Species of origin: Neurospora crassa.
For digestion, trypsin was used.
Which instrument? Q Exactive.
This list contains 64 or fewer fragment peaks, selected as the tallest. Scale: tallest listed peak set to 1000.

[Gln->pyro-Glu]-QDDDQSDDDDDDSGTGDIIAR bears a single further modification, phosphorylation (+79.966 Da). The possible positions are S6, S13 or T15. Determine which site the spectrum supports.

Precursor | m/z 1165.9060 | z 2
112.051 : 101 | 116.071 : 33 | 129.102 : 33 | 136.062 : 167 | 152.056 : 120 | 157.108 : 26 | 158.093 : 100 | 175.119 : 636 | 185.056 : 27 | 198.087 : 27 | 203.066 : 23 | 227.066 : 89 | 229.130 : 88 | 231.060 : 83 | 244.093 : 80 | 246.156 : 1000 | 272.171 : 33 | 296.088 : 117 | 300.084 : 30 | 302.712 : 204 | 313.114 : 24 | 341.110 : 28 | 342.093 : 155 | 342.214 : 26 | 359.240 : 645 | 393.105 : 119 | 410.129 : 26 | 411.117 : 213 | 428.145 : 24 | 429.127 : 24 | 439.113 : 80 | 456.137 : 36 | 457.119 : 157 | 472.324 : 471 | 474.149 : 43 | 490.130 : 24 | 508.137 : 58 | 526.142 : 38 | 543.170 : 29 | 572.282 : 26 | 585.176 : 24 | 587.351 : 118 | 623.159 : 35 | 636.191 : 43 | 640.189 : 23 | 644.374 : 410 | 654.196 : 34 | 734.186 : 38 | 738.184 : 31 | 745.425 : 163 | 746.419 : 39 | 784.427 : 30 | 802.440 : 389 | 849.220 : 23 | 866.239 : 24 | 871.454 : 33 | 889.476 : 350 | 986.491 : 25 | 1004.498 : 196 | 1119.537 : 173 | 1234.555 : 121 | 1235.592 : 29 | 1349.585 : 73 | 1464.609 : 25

Looking at y9 at 889.476, y10 at 1004.498 and y11 at 1119.537, the match is with S6, not with S13. y8 at 802.440, y9 at 889.476 and y10 at 1004.498 can be matched with the modification on S6, but not with it on T15. Site = S6; peptide = [Gln->pyro-Glu]-QDDDQS[Phospho]DDDDDDSGTGDIIAR.

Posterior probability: 99%
Fragment annotation:
y1-18 157.11
y1-17 158.09
y1 175.12
int. DS-18 185.06
int. DS 203.07
b2 227.07
y2-17 229.13
int. DD 231.06
int. DQ 244.09
y2 246.16
b3 342.09
y3-17 342.21
y3 359.24
a4 429.13
b4-18 439.11
b4 457.12
y4 472.32
int. DDDQ 474.15
b5 585.18
y5 587.35
y6 644.37
b6-98 654.20
y7 745.43
y8-18 784.43
y8 802.44
y9 889.48
y10-18 986.49
y10 1004.50
y11 1119.54
y12 1234.56
y13 1349.59
y14 1464.61